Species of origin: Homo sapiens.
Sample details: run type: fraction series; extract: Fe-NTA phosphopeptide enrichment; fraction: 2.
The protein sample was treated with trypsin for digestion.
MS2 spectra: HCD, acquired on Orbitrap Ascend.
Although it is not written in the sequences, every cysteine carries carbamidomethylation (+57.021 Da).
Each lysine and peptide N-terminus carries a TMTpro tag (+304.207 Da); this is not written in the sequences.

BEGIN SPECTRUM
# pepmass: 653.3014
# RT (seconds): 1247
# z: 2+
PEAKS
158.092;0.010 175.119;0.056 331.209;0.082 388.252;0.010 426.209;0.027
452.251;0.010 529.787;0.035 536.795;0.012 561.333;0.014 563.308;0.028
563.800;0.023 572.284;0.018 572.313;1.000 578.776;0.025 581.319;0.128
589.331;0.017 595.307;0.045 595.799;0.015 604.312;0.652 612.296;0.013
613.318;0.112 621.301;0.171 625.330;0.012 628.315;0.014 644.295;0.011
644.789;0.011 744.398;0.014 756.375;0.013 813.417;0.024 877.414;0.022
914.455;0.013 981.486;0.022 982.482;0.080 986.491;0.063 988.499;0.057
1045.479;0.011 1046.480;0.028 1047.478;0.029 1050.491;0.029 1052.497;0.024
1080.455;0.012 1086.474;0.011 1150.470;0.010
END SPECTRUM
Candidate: M(+15.99)QGGNS(+79.97)GVR 99%
Elemental formula: C42[13C]7H86N15[15N]2O20PS
Calculated monoisotopic mass: 1304.5869 Da
Share of listed intensity explained: 35%
Taxon: Homo sapiens
Neutral mass: 1304.588 Da
Order not shown by the fragments: Q2-S6, G7-V8
Matched peaks:
ion	m/z
y1	175.119
y3	331.209
b1	452.251
y1-NH3	158.092
y7-H3PO4	628.315
y8-H3PO4	756.375
b5-CH4SO	744.398
b6-H3PO4	877.414
parent-H3PO4²⁺	604.312
parent-CH4SO²⁺	621.301
parent-H2O²⁺	644.295
parent-NH3²⁺	644.789